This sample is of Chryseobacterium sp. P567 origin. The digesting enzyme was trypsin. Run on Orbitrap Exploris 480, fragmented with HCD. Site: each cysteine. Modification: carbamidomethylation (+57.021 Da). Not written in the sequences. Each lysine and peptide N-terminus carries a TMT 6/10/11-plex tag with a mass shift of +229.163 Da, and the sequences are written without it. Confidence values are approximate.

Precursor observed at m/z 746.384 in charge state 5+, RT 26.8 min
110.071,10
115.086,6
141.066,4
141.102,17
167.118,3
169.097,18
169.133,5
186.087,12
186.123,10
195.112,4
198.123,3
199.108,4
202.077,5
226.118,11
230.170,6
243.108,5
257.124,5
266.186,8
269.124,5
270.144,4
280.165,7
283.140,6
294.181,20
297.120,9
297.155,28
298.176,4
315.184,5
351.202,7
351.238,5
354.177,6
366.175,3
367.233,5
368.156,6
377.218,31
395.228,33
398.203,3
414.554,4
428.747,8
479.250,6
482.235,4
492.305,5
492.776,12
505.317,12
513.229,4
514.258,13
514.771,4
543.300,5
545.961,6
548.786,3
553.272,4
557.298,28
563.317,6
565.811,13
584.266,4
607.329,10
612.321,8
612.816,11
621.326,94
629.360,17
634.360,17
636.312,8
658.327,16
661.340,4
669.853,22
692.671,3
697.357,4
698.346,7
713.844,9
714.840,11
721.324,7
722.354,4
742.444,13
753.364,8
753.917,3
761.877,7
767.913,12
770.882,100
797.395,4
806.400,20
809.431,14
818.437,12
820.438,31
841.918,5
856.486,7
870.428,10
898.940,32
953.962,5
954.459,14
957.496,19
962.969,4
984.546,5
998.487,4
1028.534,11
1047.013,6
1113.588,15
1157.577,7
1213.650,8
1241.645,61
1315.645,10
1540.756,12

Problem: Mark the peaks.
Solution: 505.317 y2 | 634.360 y3 | 820.438 y4 | 957.496 y5 | 479.250 y5^2+ | 1028.534 y6 | 514.771 y6^2+ | 1157.577 y7 | 1315.645 y9 | 658.327 y9^2+ | 722.354 y10^2+ | 1540.756 y11 | 770.882 y11^2+ | 514.258 y11^3+ | 806.400 y12^2+ | 841.918 y13^2+ | 870.428 y14^2+ | 898.940 y15^2+ | 962.969 y16^2+ | 998.487 y17^2+ | 1047.013 y18^2+ | 698.346 y18^3+ | 797.395 y21^3+ | 492.305 b2 | 629.360 b3 | 315.184 b3^2+ | 742.444 b4 | 856.486 b5 | 428.747 b5^2+ | 984.546 b6 | 492.776 b6^2+ | 1113.588 b7 | 557.298 b7^2+ | 1241.645 b8 | 621.326 b8^2+ | 669.853 b9^2+ | 767.913 b11^2+ | 818.437 b12^2+ | 713.844 y10-NH3^2+ | 761.877 y11-H2O^2+ | 953.962 y16-H2O^2+ | 954.459 y16-NH3^2+ | 548.786 b7-NH3^2+ | 612.321 b8-H2O^2+ | 612.816 b8-NH3^2+ | 661.340 b9-NH3^2+ | 809.431 b12-H2O^2+ | 1213.650 a8 | 141.102 PA-CO internal | 167.118 PP-CO internal | 169.097 PA internal | 186.087 QG internal | 195.112 PP internal | 198.123 QP-CO internal | 199.108 TP internal | 226.118 QP internal | 243.108 NQ internal | 257.124 AQG internal | 270.144 TPA internal | 280.165 PVT-H2O internal | 283.140 PQG internal | 294.181 PPV internal | 297.155 PAQ internal | 298.176 PVT internal | 354.177 PAQG internal | 395.228 PPVT internal | 398.203 TPAQ internal | 482.235 PAQGGA internal | 513.229 PQGTE internal | 563.317 PPVTPA internal | 584.266 PQGTEA internal | 110.071 imm H | 230.170 intact tag

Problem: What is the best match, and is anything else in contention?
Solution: VYHINQEQPPVTPAQGGAAPQGTEAHWEKE
How sure: very strong, 99%
Close rivals: none in contention

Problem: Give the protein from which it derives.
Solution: C-type cytochrome (EU348_13255, A0A411DP69, Chryseobacterium indologenes), residues 264 to 293.

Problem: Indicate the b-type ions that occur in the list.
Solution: b2, b3, b4, b5, b6, b7, b8, b9, b11 and b12.